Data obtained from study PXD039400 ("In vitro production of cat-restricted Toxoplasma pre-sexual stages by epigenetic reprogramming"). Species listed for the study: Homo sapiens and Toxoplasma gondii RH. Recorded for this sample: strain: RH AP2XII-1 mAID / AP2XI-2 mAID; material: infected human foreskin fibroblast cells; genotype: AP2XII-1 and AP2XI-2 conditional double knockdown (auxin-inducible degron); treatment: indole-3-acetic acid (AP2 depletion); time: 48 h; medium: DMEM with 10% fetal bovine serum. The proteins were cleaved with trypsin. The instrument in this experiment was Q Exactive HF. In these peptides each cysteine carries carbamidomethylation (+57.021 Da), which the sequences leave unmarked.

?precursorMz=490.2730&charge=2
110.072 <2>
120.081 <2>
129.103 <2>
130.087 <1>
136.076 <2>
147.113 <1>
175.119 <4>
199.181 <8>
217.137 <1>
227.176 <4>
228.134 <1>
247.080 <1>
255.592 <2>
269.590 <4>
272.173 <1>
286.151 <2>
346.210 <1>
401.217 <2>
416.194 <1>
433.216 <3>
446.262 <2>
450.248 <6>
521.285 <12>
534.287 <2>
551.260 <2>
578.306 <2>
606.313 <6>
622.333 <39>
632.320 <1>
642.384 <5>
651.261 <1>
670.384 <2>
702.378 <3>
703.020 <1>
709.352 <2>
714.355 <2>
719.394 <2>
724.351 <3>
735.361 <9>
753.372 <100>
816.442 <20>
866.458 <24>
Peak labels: [(120.081, "imm F"), (175.119, "y1"), (199.181, "a2"), (227.176, "b2"), (286.151, "y2-NH3"), (433.216, "y3-NH3"), (450.248, "y3"), (521.285, "y4"), (622.333, "y5"), (735.361, "y6-H2O"), (753.372, "y6"), (866.458, "y7")]
Top hit: LLMTAFQR
Assignment confidence: firm, 99%
Alternative assignments: none in contention
Cleavages seen: 6 of 7
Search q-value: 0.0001
Order taken from the database: F6-Q7